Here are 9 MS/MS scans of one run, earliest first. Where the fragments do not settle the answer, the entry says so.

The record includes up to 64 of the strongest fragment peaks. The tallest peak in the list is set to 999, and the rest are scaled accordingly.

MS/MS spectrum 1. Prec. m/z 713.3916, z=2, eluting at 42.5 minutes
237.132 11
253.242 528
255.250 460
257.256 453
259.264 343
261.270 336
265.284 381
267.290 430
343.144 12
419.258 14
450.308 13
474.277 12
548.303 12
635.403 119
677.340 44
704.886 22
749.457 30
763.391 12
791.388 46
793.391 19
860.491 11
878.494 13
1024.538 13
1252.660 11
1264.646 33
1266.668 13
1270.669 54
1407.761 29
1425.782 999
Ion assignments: 635.403 (y3 +PSK(tmtpro)); 749.457 (y4 +N); 878.494 (y5 +E); 419.258 (b1 +(tmtpro)-N); 548.303 (b2 +E); 677.340 (b3 +E); 791.388 (b4 +N); 860.491 (y5-H2O); 763.391 (a4); 704.886 (precursor-NH3 2+); 1425.782 (precursor)
Top candidate: (tmtpro)-NEENPSK(tmtpro)
How sure: 75%
Alternatives: none of these (prob. 25%)

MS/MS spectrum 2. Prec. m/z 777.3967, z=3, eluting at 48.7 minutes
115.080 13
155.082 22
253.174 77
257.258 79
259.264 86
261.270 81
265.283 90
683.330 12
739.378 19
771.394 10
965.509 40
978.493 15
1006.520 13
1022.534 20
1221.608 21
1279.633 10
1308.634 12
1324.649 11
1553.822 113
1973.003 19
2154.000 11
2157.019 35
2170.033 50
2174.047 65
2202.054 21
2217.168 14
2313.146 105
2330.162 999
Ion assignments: 965.509 (y9); 1022.534 (y10 +G); 1324.649 (y13 +QSS); 1006.520 (b6); 1221.608 (b8 +QS); 1308.634 (b9 +S); 683.330 (b10 2+ +G); 1973.003 (b16); 978.493 (b16-NH3 2+); 771.394 (precursor-H2O 3+); 2330.162 (precursor)
Top candidate: (tmtpro)-ERESAEQSSGPGPSLRPQN
How sure: 85%
Alternatives: none of these (prob. 15%)
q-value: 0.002

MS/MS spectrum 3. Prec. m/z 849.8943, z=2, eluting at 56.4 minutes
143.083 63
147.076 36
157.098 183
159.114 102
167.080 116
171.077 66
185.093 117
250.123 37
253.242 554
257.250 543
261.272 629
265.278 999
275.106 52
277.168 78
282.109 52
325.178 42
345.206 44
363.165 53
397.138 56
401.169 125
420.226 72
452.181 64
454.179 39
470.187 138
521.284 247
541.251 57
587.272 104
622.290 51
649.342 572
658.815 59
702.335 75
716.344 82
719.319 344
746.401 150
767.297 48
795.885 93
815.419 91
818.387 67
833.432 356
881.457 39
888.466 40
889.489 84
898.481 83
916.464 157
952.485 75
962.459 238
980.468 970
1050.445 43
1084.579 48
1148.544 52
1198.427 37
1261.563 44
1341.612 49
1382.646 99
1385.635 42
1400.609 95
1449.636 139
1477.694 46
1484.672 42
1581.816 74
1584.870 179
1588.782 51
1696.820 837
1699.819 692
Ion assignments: 719.319 (y7); 1050.445 (y10 +PSM(ox)); 521.284 (b2 +(tmtpro)-TD); 649.342 (b3 +Q); 746.401 (b4 +P); 833.432 (b5 +S); 980.468 (b6 +M(ox)); 815.419 (b5-H2O); 916.464 (b6-CH4SO); 962.459 (b6-H2O); 1261.563 (b9-H2O); 1449.636 (b11-H2O); 401.169 (internal PSDT)
Top candidate: (tmtpro)-TDQPSM(ox)PSDTSVN
How sure: 65%
Alternatives: none of these (prob. 35%)

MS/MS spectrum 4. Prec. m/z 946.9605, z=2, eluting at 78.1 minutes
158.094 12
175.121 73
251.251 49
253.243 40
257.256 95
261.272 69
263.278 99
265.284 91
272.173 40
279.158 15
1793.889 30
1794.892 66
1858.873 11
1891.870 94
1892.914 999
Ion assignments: 175.121 (y1 +R); 272.173 (y2 +P); 158.094 (y1-NH3); 1892.914 (precursor)
Top candidate: (tmtpro)-SLNEDTQDELGDPR
How sure: 60%
Alternatives: none of these (prob. 40%)

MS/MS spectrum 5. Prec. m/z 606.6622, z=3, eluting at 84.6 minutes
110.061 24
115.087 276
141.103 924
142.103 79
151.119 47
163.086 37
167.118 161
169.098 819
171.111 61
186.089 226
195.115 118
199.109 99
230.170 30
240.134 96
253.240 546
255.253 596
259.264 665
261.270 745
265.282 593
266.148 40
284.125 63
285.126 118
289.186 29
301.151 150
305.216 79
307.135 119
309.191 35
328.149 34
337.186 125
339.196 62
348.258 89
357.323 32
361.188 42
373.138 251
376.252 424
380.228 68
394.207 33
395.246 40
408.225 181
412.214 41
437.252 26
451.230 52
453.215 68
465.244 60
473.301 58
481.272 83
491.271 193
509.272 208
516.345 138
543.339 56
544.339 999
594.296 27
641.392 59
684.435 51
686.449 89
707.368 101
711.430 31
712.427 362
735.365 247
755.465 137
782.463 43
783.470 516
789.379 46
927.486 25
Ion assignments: 301.151 (y3 +PQG); 376.252 (b1 +(tmtpro)-A); 473.301 (b2 +P); 544.339 (b3 +A); 641.392 (b4 +P); 712.427 (b5 +A); 783.470 (b6 +A); 284.125 (y3-NH3); 348.258 (a1); 516.345 (a3); 684.435 (a5); 240.134 (internal APA); 266.148 (internal PAP); 328.149 (internal TPE); 337.186 (internal PAPA); 408.225 (internal PAPAA); 509.272 (internal PPAAAT); 305.216 (intact tag)
Top candidate: (tmtpro)-APAPAAPPAAATPEPQG
How sure: 80%
Alternatives: none of these (prob. 20%)

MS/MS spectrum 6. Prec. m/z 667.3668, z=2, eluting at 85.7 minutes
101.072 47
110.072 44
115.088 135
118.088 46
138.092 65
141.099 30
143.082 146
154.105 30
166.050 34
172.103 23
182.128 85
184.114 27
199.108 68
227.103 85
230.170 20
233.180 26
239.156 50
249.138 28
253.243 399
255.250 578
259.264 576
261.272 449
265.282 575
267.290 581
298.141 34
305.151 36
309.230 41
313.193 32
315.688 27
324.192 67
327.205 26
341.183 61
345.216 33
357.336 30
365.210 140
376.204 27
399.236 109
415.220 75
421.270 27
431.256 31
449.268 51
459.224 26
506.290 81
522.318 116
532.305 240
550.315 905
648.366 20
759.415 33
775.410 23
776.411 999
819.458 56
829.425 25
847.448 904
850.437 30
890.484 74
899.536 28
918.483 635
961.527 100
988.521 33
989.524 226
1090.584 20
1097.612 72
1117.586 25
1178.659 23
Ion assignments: 118.088 (y1 +V); 345.216 (y3 +QV); 449.268 (b2 +(tmtpro)-GS); 550.315 (b3 +T); 776.411 (b5 +PE); 847.448 (b6 +A); 918.483 (b7 +A); 989.524 (b8 +A); 1117.586 (b9 +Q); 327.205 (y3-H2O); 431.256 (b2-H2O); 532.305 (b3-H2O); 421.270 (a2); 522.318 (a3); 819.458 (a6); 961.527 (a8); 115.088 (internal AA-CO); 143.082 (internal AA); 199.108 (internal TP); 227.103 (internal PE); 298.141 (internal PEA); 101.072 (imm Q)
Top candidate: (tmtpro)-GSTPEAAAQVV
How sure: 99%
Alternatives: n/a
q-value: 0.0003

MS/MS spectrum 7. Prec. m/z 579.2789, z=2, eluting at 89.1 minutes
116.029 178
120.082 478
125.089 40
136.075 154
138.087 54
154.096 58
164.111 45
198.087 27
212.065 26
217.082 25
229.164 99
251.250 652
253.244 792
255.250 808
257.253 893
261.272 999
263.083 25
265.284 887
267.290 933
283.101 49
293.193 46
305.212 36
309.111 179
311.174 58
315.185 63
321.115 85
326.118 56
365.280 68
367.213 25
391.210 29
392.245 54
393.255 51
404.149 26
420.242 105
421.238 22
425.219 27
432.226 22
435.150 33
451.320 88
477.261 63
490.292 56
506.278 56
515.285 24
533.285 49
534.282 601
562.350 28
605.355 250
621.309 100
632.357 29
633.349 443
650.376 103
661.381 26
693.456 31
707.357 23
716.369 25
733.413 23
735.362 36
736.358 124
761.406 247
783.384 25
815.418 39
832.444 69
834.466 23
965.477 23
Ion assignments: 326.118 (y2 +C(cam)F); 420.242 (b1 +(tmtpro)-D); 477.261 (b2 +G); 534.282 (b3 +G); 633.349 (b4 +V); 761.406 (b5 +Q); 832.444 (b6 +A); 815.418 (b6-NH3); 392.245 (a1); 605.355 (a4); 733.413 (a5); 120.082 (imm F); 305.212 (intact tag)
Top candidate: (tmtpro)-DGGVQAC(cam)F
How sure: 98%
Alternatives: n/a
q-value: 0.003

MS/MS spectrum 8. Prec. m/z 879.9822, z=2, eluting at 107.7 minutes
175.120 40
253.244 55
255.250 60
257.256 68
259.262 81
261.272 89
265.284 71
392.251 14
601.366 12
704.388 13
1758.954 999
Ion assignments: 175.120 (y1 +R); 601.366 (y5); 392.251 (b1 +(tmtpro)-S); 704.388 (b5); 1758.954 (precursor)
Top candidate: (tmtpro)-SPSGAPLEDVVIDR
How sure: 85%
Alternatives: none of these (prob. 15%)
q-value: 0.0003

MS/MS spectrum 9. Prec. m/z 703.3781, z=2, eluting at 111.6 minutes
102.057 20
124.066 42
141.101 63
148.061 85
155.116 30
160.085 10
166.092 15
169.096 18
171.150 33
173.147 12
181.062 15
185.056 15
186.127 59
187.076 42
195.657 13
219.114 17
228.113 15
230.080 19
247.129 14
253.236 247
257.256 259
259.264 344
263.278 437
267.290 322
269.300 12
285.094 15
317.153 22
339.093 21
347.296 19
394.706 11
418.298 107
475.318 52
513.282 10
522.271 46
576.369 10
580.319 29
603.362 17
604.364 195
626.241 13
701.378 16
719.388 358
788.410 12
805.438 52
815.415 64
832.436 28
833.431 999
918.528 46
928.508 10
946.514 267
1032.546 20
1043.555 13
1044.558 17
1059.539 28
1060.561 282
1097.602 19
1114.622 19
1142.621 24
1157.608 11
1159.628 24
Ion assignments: 148.061 (y1 +E); 247.129 (y2 +V); 418.298 (b1 +(tmtpro)-L); 475.318 (b2 +G); 604.364 (b3 +E); 719.388 (b4 +D); 833.431 (b5 +N); 946.514 (b6 +I); 1060.561 (b7 +N); 1159.628 (b8 +V); 701.378 (b4-H2O); 815.415 (b5-H2O); 928.508 (b6-H2O); 576.369 (a3); 805.438 (a5)
Top candidate: (tmtpro)-LGEDNINVVE
How sure: 99%
Alternatives: n/a
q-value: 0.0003

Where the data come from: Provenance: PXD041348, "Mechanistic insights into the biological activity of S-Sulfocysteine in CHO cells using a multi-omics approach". The sample originates from Cricetulus griseus. Cell pellets lysed in RIPA, reduced/alkylated, on-bead trypsin digestion (KingFisher), TMTpro 16plex labeling, mixed, high-pH reversed-phase fractionation; nanoLC on Aurora C18 column with timsTOF Pro in DDA-PASEF positive mode. The sample: run type: fraction series; strain: CHO-K1 GS; material: cells; extract: tryptic peptides, high pH reversed-phase fraction; fraction: fraction 1. The proteins had been digested by trypsin. The measurements were made on timsTOF Pro.